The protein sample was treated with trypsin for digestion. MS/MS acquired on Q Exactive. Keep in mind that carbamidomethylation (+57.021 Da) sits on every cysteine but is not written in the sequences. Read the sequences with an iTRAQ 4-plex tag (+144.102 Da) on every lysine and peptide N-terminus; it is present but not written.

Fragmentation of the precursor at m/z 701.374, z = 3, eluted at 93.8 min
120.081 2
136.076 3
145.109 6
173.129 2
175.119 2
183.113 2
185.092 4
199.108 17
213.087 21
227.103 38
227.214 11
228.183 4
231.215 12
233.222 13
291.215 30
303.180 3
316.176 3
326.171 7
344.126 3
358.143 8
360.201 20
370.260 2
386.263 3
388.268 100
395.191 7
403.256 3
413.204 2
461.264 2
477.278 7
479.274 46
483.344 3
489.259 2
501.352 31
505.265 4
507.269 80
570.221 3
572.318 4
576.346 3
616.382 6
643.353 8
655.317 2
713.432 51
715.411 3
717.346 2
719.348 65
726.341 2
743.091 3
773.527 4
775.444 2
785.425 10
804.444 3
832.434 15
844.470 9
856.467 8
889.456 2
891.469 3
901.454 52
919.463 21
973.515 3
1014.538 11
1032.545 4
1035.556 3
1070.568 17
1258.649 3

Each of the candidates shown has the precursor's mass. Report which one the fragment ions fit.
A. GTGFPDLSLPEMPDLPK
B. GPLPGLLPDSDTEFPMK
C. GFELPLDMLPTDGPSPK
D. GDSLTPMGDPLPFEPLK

The answer is A, GTGFPDLSLPEMPDLPK. Ion types: b and y; matched: 16 for A, 1 for B, 2 for C and 2 for D.

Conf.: confident
Fragment assignments:
388.27	y2
507.27	b4
719.35	b6
901.45	b8-H2O
713.43	y5
479.27	a4
227.10	internal-PE
501.35	y3
291.22	y1
213.09	internal-PD
919.46	b8
360.20	b3
1070.57	y8
199.11	internal-PE-CO
832.43	b7
1014.54	b9-H2O
844.47	y6
358.14	internal-PEM
326.17	internal-PDL
145.11	cleaved tag
616.38	y4
1032.55	b9
185.09	internal-PD-CO
303.18	b2
344.13	internal-MPD
973.52	y7
483.34	y3-H2O
570.22	internal-PEMPD
891.47	y15-H2O 2+
1258.65	b11
120.08	immonium F
370.26	y2-H2O
489.26	b4-H2O
413.20	internal-PDLS